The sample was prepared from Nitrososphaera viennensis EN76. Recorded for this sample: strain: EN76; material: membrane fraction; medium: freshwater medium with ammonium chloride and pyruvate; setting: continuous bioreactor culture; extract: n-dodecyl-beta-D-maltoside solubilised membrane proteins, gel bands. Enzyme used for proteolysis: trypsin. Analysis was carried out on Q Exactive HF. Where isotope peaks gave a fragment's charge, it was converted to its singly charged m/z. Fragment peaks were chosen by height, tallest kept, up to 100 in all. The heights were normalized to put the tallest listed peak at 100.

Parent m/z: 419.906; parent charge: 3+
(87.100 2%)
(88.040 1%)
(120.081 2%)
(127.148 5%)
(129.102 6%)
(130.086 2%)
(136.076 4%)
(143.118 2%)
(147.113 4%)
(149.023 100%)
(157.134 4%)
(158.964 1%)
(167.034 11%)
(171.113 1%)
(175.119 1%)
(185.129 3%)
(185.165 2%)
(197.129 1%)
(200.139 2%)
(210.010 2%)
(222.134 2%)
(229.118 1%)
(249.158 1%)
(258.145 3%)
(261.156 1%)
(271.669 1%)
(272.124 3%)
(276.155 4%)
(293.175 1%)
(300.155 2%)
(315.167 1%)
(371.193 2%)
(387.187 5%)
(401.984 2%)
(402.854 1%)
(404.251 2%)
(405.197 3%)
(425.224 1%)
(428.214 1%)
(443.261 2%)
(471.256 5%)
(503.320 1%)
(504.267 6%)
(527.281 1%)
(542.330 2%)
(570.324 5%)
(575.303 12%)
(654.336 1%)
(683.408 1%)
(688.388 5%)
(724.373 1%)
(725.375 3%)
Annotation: y1 (147.113) | y2 (276.155) | y3 (405.197) | y4 (504.267) | y5 (575.303) | y6 (688.388) | b2 (200.139) | b3 (315.167) | b5 (471.256) | b6 (570.324) | b7 (683.408) | y1-H2O (129.102) | y1-NH3 (130.086) | y2-H2O (258.145) | y3-H2O (387.187) | a5 (443.261) | a6 (542.330) | int(DGV) (272.124) | int(AVE) (300.155) | int(DGVV) (371.193) | immonium D (88.040)
Putative peptide: AKDGVVLAVEEK
Conf.: 99%
Residues the ladder does not order: A1-K2, G4-V5